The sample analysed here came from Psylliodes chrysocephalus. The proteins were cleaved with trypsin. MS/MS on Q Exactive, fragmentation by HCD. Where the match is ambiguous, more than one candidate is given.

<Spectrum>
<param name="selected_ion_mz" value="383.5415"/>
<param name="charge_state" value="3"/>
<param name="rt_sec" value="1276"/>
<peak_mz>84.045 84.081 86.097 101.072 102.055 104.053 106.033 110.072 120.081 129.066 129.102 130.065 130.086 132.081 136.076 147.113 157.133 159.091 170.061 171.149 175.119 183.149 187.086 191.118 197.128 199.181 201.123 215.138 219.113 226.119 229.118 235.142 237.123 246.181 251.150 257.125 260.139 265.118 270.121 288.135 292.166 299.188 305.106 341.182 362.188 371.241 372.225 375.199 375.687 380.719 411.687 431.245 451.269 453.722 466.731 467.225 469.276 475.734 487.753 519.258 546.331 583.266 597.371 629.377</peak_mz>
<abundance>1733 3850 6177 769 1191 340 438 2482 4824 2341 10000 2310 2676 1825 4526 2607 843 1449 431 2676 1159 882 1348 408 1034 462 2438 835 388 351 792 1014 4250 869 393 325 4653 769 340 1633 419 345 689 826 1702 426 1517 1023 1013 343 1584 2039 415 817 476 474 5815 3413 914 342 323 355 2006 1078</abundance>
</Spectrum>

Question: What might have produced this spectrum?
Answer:
1) TWTYKPPGAK | 0.99

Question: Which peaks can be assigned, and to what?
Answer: 84.081 [imm. K-NH3], 129.102 [y1-H2O], 130.086 [y1-NH3], 136.076 [imm. Y], 147.113 [y1], 159.091 [imm. W], 201.123 [y2-NH3], 226.119 [internal-PGA], 235.142 [y5++], 260.139 [a2], 270.121 [b2-H2O], 288.135 [b2], 299.188 [y6++], 372.225 [y4], 380.719 [y7++], 431.245 [y8++], 469.276 [y5], 597.371 [y6]

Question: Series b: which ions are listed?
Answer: b2.

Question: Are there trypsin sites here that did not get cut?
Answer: Count: 0.

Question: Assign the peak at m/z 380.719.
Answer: At m/z 380.719 the ion is y7++, which denotes the last 7 residues (YKPPGAK), charge 2+.